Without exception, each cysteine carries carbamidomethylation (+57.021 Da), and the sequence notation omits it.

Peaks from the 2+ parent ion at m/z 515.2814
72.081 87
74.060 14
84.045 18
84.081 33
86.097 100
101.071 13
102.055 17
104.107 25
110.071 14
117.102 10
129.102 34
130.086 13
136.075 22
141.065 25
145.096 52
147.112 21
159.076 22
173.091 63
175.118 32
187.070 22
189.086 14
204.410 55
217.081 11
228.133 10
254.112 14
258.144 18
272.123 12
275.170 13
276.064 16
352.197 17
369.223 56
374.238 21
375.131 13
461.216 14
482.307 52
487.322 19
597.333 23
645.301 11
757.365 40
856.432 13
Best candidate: ADENIIVQK
Confidence in the match: strong
Monoisotopic mass: 1028.5502 Da | Intensity explained: 42% | Bond coverage: 5 of 8 | Cleavage: one end was not made by the enzyme | Order taken from the database: A1-D2, E3-I5
Ions assigned:
72.081 87 imm V
74.060 14 ?
84.045 18 imm E-H2O
84.081 33 imm K-NH3
86.097 100 imm L/I
101.071 13 imm Q
102.055 17 imm E
104.107 25 ?
110.071 14 ?
117.102 10 ?
129.102 34 y1-H2O
130.086 13 y1-NH3
136.075 22 ?
141.065 25 ?
145.096 52 ?
147.112 21 y1
159.076 22 a2
173.091 63 ?
175.118 32 ?
187.070 22 b2
189.086 14 ?
204.410 55 ?
217.081 11 ?
228.133 10 ?
254.112 14 ?
258.144 18 y2-NH3
272.123 12 ?
275.170 13 y2
276.064 16 ?
352.197 17 ?
369.223 56 ?
374.238 21 y3
375.131 13 ?
461.216 14 ?
482.307 52 ?
487.322 19 y4
597.333 23 ?
645.301 11 ?
757.365 40 ?
856.432 13 ?

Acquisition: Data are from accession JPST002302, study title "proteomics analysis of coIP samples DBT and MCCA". Organism of origin: Mus musculus. Experimental condition: genotype: wild type; treatment: anti-MCCA antibody pull-down. The proteins had been digested by trypsin. The measurements used Q Exactive as the mass spectrometer and HCD for fragmentation.